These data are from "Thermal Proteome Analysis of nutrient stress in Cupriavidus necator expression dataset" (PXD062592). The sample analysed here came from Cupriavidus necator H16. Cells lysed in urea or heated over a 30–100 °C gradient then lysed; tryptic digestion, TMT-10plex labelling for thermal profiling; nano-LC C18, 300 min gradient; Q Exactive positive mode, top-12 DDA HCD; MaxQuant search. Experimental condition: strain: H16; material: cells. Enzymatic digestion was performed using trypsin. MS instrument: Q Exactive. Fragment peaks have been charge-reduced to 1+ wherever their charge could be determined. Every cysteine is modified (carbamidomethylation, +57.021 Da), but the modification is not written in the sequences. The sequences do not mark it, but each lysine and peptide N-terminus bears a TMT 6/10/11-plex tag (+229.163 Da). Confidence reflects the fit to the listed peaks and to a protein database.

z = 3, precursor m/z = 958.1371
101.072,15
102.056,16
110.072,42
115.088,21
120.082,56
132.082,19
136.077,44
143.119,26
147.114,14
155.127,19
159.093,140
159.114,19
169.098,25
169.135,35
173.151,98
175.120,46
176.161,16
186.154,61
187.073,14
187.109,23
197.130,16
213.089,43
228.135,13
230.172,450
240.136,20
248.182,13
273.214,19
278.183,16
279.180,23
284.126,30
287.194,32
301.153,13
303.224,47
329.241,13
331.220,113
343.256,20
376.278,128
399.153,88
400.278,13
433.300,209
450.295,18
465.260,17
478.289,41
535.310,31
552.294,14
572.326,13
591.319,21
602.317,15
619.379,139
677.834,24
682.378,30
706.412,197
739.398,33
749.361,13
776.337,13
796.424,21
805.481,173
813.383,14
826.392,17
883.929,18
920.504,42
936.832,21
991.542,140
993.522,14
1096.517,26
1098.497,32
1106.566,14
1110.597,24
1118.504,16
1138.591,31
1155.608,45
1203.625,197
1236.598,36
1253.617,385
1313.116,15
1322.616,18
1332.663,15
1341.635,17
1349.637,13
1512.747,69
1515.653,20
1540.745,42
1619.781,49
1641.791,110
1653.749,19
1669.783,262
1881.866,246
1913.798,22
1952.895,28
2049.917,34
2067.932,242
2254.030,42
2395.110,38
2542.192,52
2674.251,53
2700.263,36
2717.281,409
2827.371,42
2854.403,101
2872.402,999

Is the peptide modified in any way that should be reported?
None to report.

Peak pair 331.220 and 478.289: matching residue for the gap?
The match is phenylalanine (F): gap 147.069, residue mass 147.068.

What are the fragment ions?
y1 +K	376.278
y2 +G	433.300
y3 +W	619.379
y4 +S	706.412
y5 +V	805.481
y6 +D	920.504
y7 +A	991.542
y8 +D	1106.566
y9 +P	1203.625
y9^2	602.317
y10 +E	1332.663
y12 +TW	1619.781
y20	2395.110
y21 +F	2542.192
b1 +T	331.220
b2 +F	478.289
b3 +G	535.310
b4 +F	682.378
b5 +G	739.398
b6 +G	796.424
b9 +GRE	1138.591
b10 +D	1253.617
b11^2 +T	677.834
b12 +W	1540.745
b13 +E	1669.783
b14^2 +P	883.929
b15 +D	1881.866
b16 +A	1952.895
b17 +D	2067.932
b19 +VS	2254.030
b10-17	1236.598
b13-18^2	826.392
b17-18	2049.917
b19-18^2	1118.504
a1	303.224
a2	450.295
a9	1110.597
a12	1512.747
a13	1641.791
p	2872.402
internal VS-28	159.114
internal VS-18	169.098
internal DA	187.073
internal VS	187.109
internal PD	213.089
internal PDA	284.126
internal PDAD	399.153
imm E	102.056
imm F	120.082
imm W	159.093
cleaved tag	230.172

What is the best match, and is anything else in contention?
TFGFGGGREDTWEPDADVSWGK
Confidence in the match: secure

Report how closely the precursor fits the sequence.
The calculated value is m/z 958.1363, and the resulting error is +0.9 ppm.